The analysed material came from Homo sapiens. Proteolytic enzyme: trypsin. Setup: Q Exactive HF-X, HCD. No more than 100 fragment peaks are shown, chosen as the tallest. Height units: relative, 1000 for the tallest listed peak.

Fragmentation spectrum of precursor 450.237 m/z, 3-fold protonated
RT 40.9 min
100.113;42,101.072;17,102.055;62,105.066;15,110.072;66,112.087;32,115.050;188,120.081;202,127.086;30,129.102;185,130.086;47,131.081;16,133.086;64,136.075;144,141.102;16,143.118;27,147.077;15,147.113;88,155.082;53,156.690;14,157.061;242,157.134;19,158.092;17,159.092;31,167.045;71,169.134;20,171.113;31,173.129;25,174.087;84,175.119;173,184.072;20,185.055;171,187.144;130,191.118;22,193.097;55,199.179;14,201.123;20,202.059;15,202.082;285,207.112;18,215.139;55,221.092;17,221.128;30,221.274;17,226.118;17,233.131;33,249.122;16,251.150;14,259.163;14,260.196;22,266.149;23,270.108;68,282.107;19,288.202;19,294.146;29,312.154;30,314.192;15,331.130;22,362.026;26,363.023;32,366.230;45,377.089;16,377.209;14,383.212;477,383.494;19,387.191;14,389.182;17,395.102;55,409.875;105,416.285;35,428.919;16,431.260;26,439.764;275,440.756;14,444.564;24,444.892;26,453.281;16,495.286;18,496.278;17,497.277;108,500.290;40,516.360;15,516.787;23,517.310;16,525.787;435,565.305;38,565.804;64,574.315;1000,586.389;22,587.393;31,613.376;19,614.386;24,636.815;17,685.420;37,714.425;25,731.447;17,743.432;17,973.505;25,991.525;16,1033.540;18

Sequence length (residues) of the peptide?
The peptide has 12 residues.

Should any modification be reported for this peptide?
Negative.

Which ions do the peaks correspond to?
y1 (175.119); y4^2+ (259.163); y6 (731.447); y6^2+ (366.230); y7^2+ (439.764); y8^2+ (497.277); y9^2+ (525.787); y10^2+ (574.315); y10^3+ (383.212); b2 (202.082); y1-NH3 (158.092); y2-NH3 (314.192); y4-NH3 (500.290); y5-NH3 (613.376); y6-NH3 (714.425); y9-NH3 (1033.540); y9-H2O^2+ (516.787); y10-H2O^2+ (565.305); y10-NH3^2+ (565.804); b2-H2O (184.072); b2-NH3 (185.055); b3-NH3 (282.107); a2 (174.087); parent-NH3^3+ (444.564); internal PG-CO (127.086); internal PG (155.082); internal LS-CO (173.129); internal TL-CO (187.144); internal LS (201.123); internal TL (215.139); internal FT-CO (221.128); internal FT (249.122); internal PGD (270.108); imm. R-NH3 (112.087); imm. F (120.081)

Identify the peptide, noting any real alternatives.
SNPGDFTLSVRR (confidence 99%)